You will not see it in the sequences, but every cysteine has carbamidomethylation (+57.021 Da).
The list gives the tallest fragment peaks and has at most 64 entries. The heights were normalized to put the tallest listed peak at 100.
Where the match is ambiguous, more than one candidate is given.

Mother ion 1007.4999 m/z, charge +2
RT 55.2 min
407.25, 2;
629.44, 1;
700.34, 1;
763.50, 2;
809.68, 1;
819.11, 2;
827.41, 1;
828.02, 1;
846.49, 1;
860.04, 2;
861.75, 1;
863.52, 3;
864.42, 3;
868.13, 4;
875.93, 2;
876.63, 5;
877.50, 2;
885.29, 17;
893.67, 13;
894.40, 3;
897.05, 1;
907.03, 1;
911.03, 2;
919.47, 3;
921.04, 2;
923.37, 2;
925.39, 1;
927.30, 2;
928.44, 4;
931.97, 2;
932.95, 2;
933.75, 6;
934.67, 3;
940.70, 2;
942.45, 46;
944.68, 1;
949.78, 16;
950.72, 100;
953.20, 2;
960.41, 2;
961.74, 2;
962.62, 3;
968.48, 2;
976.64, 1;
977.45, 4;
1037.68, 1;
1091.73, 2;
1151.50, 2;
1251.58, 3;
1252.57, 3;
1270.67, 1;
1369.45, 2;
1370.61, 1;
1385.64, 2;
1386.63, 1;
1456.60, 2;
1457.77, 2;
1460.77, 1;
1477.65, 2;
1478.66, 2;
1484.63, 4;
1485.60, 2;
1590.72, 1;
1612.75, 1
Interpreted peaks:
863.52 → y7
977.45 → y8
1251.58 → y10
949.78 → y15^2
1484.63 → b12
885.29 → b14^2
942.45 → b15^2
960.41 → y8-NH3
1252.57 → y10+i
1485.60 → b12+i
Candidate peptides:
1. DYQISRCNNYAVKRNL, probability 99%
Modifications: only the fixed ones | Formula: C85H136N28O27S | Theoretical neutral mass: 2012.9850 Da | Bonds covered: 7 of 15 | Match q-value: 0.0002

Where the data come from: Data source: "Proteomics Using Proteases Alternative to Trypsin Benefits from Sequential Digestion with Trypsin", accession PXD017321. Material from Schizosaccharomyces pombe OY26 was analysed. Experimental condition: strain: oy26; material: whole cell lysate; extract: in-gel digest with AspN. The peptides come from proteins digested with Asp-N. Mass spectrometer LTQ Orbitrap Elite, fragmentation CID. The fragment scans are low resolution (about ±0.5 m/z).